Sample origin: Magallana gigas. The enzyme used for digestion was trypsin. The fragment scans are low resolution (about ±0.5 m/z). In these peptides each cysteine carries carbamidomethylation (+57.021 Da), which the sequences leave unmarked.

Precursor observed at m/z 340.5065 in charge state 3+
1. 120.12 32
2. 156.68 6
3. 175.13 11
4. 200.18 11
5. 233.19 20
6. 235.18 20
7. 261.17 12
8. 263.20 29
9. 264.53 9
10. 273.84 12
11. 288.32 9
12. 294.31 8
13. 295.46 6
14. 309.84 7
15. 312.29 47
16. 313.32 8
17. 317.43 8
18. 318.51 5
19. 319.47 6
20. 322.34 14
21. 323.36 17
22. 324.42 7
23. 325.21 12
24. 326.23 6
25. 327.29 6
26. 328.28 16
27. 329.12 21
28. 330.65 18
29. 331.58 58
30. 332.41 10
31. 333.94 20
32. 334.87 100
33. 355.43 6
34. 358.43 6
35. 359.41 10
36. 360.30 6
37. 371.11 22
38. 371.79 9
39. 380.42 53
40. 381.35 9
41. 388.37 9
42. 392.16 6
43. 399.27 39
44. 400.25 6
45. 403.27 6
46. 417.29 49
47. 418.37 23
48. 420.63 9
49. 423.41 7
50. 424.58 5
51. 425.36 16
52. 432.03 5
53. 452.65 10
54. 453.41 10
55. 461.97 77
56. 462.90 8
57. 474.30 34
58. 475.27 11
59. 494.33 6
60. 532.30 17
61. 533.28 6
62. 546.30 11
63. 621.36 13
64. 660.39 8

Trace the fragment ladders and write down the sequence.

Precursor: m/z 340.5065; charge: 3+; neutral mass: 1018.498 Da.

With water plus a proton (19.018) as the starting point, the y ladder from the C-terminus reads:
y1 175.13: +156.11 = R
y2 312.29: +137.16 = H
y3 399.27: +86.98 = S
y4 546.30: +147.03 = F
y5 660.39: +114.09 = N
What is left from the last y ion to MH+: 359.11 = unidentified residues

Take a proton (1.007) as the start and read the b series from the N-terminus:
b2 261.17: +260.16 = a gap that fits E + M, or F + L/I, or L/I + M(+15.99), or P + Y (order open)
b4 474.30: +213.13 = a gap that fits G + R, or N + V (order open)
b5 621.36: +147.06 = F
End of the b ladder to MH+ - H2O: 380.13 = unidentified residues

Across the two ladders, b 261.17 to the complement of y 660.39: 98.95 = V

These steps get as far as {260.16}VNFSHR, leaving the gaps open.

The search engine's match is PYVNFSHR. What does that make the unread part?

Gap 260.16 -> PY (260.116)
Peptide mass: 1018.498 Da (calculated).

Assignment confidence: secure, 99%
Peaks accounted for: 120.12 [Imm-F], 156.68 [y(2)(2+)], 175.13 [y(1)], 200.18 [y(3)(2+)], 233.19 [a(2)], 261.17 [b(2)], 273.84 [y(4)(2+)], 312.29 [y(2)], 330.65 [y(5)(2+)], 334.87 [precursor-18(3+)], 380.42 [y(6)(2+)], 399.27 [y(3)], 400.25 [y(3)+i], 423.41 [b(7)(2+)], 461.97 [y(7)(2+)], 474.30 [b(4)], 475.27 [b(4)+i], 546.30 [y(4)], 621.36 [b(5)], 660.39 [y(5)]